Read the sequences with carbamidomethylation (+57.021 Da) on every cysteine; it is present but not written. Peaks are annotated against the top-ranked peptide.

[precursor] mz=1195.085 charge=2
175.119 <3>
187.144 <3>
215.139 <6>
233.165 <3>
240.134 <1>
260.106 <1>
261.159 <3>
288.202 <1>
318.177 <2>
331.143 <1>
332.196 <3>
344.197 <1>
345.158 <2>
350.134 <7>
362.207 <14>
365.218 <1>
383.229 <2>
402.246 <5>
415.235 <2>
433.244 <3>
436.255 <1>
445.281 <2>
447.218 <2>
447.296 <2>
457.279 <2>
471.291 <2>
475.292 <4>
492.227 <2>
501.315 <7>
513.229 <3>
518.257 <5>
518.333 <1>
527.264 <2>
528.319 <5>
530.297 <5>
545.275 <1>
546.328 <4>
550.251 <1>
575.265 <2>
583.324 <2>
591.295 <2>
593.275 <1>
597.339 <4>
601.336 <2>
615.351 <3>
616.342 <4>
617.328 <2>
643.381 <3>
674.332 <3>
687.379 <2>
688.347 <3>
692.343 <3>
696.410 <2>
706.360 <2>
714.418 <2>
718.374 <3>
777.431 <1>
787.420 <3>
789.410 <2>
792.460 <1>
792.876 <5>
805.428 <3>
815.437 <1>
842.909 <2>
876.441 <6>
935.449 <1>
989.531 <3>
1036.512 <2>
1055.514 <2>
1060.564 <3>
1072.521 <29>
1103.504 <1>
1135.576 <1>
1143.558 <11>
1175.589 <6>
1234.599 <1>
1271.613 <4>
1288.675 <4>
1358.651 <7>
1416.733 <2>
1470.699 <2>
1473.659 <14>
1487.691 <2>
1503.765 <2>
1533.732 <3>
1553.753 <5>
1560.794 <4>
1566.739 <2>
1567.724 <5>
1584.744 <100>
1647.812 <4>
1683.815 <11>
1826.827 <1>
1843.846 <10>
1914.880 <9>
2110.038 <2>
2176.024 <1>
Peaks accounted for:
- 175.119: y1 +R
- 288.202: y2 +I
- 402.246: y3 +N
- 501.315: y4 +V
- 616.342: y5 +D
- 687.379: y6 +A
- 815.437: y7 +Q
- 1072.521: y9 +PC
- 1143.558: y10 +A
- 1271.613: y11 +Q
- 1358.651: y12 +S
- 1487.691: y13 +E
- 1584.744: y14 +P
- 792.876: y14^2
- 1683.815: y15 +V
- 1843.846: y16 +C
- 1914.880: y17 +A
- 215.139: b2 +TI
- 362.207: b3 +F
- 475.292: b4 +I
- 546.328: b5 +A
- 706.360: b6 +C
- 805.428: b7 +V
- 1566.739: y14-H2O
- 1567.724: y14-NH3
- 1826.827: y16-NH3
- 344.197: b3-H2O
- 457.279: b4-H2O
- 528.319: b5-H2O
- 688.347: b6-H2O
- 787.420: b7-H2O
- 187.144: a2
- 447.296: a4
- 518.333: a5
- 777.431: a7
- 233.165: internal-IF-CO
- 260.106: internal-CV
- 261.159: internal-IF
- 331.143: internal-ACV
- 332.196: internal-FIA
- 345.158: internal-IAC
- 445.281: internal-IFIA
- 492.227: internal-FIAC
- 513.229: internal-PESQA
Sequence: TIFIACVPESQAPCQADVNIR (confidence 99%)
Calculated monoisotopic mass: 2388.1566 Da
Intensity explained: 67%
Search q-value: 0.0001
Protein: N-acetylmuramic acid 6-phosphate etherase (murQ, P73585)
Protein positions: 167-187
Protein's organism: Synechocystis sp.

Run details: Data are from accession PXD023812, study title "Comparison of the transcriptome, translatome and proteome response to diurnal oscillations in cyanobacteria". Organism of origin: Synechocystis sp. PCC 6803 substr. GT-I. Sample conditions: strain: PCC 6803 substrain GT-I; material: cells; medium: BG-11; setting: turbidostat photobioreactor, artificial day-night light regime, 7% CO2. The protease used was trypsin. Data were collected with HCD fragmentation on Q Exactive HF.